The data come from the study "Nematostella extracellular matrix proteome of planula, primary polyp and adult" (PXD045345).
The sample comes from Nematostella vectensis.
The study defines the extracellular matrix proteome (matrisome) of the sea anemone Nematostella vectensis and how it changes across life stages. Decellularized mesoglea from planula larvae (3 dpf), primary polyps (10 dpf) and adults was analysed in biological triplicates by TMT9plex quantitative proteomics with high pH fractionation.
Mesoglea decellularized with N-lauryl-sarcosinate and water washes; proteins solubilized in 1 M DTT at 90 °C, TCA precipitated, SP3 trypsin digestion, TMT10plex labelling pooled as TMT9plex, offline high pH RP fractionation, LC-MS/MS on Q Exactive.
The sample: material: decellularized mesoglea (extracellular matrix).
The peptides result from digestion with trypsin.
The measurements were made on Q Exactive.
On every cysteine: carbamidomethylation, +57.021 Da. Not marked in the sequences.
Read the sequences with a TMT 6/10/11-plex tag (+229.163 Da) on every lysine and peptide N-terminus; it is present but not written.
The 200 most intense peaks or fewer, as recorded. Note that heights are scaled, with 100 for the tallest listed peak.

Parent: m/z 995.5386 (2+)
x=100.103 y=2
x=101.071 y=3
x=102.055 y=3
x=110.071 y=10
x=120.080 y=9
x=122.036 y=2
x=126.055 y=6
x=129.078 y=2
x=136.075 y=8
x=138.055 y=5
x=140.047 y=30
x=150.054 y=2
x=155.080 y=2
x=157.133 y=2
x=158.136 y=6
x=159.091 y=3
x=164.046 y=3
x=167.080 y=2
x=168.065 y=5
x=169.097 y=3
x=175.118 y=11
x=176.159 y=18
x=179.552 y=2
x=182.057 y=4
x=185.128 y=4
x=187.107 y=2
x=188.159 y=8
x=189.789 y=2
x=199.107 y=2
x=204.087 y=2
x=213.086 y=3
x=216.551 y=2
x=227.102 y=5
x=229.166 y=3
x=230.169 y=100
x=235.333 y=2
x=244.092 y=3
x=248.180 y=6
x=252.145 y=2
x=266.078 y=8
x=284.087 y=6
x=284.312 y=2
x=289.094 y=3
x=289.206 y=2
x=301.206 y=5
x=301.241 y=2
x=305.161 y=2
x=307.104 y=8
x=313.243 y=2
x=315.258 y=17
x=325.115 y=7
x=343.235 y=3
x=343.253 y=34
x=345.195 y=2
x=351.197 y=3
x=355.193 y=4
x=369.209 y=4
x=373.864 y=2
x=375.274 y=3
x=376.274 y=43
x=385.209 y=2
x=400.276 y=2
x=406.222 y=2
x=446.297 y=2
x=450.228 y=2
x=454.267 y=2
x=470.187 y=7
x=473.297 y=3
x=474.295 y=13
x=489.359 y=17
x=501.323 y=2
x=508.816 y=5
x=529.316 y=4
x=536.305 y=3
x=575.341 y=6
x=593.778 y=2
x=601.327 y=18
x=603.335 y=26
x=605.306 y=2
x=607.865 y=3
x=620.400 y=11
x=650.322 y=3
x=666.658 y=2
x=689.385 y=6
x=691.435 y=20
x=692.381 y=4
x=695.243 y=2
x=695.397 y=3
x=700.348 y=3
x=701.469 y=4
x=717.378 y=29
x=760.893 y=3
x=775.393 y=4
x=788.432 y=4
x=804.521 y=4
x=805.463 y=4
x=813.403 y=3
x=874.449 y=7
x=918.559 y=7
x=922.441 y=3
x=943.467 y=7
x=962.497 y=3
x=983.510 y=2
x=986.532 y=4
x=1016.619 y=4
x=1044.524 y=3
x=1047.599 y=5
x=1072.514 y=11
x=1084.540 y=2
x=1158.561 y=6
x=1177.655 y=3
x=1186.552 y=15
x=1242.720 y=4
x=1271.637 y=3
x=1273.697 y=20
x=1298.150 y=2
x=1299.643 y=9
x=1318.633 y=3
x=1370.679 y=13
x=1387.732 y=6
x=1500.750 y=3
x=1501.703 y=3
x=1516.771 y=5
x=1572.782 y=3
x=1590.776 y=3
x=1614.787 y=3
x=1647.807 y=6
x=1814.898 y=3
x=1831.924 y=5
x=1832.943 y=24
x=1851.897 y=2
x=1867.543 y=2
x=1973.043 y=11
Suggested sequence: IMENPEENIAMLK - secure, 99%
PTMs: only the fixed ones
Chemical formula: C81[13C]8H150N18[15N]2O26S2
Theoretical neutral mass: 1989.0681 Da
Precursor mass error: -2.7 ppm
Bonds covered: 11 of 12
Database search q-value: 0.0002
Protein: Nucleolar complex protein 3 homolog (NEMVEDRAFT_v1g173044, A7SQ05)
Protein positions: 115-127
Protein's organism: Nematostella vectensis
Precursor neutral mass: 1989.063 Da
Ion assignments:
230.169 → cleaved tag
376.274 → y(1)
343.253 → b(1)
717.378 → b(4)
603.335 → b(3)
691.435 → y(4)
1273.697 → y(9)
315.258 → a(1)
489.359 → y(2)
1186.552 → b(8)
1370.679 → b(10)
474.295 → b(2)
1072.514 → b(7)
620.400 → y(3)
1299.643 → b(9)
943.467 → b(6)
470.187 → ENPE internal
918.559 → y(6)
689.385 → a(4)
575.341 → a(3)
1647.807 → y(12)
1158.561 → a(8)
1387.732 → y(10)
1516.771 → y(11)
227.102 → PE internal
1047.599 → y(7)
986.532 → prec-H2O^2
804.521 → y(5)
185.128 → IA internal
700.348 → b(4)-NH3
102.055 → imm. E
1044.524 → a(7)
1614.787 → b(12)
1501.703 → b(11)
244.092 → EN internal
1271.637 → a(9)
446.297 → a(2)
199.107 → PE-CO internal
157.133 → IA-CO internal